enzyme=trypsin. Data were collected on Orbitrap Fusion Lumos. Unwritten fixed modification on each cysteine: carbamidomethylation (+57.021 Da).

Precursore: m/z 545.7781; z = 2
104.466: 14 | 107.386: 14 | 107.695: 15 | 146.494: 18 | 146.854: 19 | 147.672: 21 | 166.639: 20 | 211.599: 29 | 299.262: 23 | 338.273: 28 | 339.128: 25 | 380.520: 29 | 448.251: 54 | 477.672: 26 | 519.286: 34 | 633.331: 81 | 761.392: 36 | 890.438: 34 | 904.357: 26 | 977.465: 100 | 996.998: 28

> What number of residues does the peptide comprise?
It has 10 residues.

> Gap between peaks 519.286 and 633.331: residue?
The observed gap, 114.045, agrees with the residue mass of asparagine (N), 114.043.

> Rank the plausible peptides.
ISEQNATATR [secure, 99%]

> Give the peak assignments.
448.251 [y4], 519.286 [y5], 633.331 [y6], 761.392 [y7], 890.438 [y8], 977.465 [y9]

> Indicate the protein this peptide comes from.
Secretion system C-terminal sorting domain-containing protein (Fjoh_0547, A5FMH8), residues 98 to 107.

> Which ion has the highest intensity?
m/z 977.465, ion y9, the last 9 residues (SEQNATATR), charge 1+.